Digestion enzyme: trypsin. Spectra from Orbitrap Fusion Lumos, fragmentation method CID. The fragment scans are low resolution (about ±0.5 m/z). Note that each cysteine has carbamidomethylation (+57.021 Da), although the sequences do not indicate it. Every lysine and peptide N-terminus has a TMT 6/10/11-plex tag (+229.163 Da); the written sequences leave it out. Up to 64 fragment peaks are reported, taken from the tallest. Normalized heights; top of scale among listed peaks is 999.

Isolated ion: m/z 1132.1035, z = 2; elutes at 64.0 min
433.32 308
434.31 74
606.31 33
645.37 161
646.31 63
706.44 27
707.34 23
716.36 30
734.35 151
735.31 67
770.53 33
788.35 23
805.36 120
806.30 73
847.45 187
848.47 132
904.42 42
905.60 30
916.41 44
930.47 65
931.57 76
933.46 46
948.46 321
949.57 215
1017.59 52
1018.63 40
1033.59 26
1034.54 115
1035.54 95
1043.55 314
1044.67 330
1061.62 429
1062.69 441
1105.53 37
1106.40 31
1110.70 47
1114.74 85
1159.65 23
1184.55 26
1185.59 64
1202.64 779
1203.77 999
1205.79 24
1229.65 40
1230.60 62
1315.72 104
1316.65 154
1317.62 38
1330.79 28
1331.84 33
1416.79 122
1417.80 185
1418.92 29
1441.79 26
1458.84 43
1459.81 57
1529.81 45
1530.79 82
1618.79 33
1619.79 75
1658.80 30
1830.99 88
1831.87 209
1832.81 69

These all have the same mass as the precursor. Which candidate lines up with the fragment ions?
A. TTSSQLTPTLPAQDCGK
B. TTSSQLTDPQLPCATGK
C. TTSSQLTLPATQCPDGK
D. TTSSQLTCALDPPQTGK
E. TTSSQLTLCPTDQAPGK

TTSSQLTLPATQCPDGK (C).

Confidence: secure, 99%
Peak labels: 433.32: y2, 645.37: y4, 805.36: y5, 933.46: y6, 1034.54: y7, 1105.53: y8, 1202.64: y9, 1315.72: y10, 1416.79: y11, 1529.81: y12, 1831.87: y15, 606.31: b4, 734.35: b5, 847.45: b6, 948.46: b7, 1061.62: b8, 1229.65: b10, 1330.79: b11, 1458.84: b12, 1618.79: b13, 1830.99: b15, 788.35: y5-NH3, 1017.59: y7-NH3, 1184.55: y9-H2O, 1185.59: y9-NH3, 716.36: b5-H2O, 930.47: b7-H2O, 931.57: b7-NH3, 1043.55: b8-H2O, 1044.67: b8-NH3, 1441.79: b12-NH3, 706.44: a5, 1033.59: a8, 434.31: y2 13C, 646.31: y4 13C, 735.31: b5 13C, 806.30: y5 13C, 949.57: b7 13C, 1018.63: y7-NH3 13C, 1035.54: y7 13C, 1106.40: y8 13C, 1832.81: y15 13C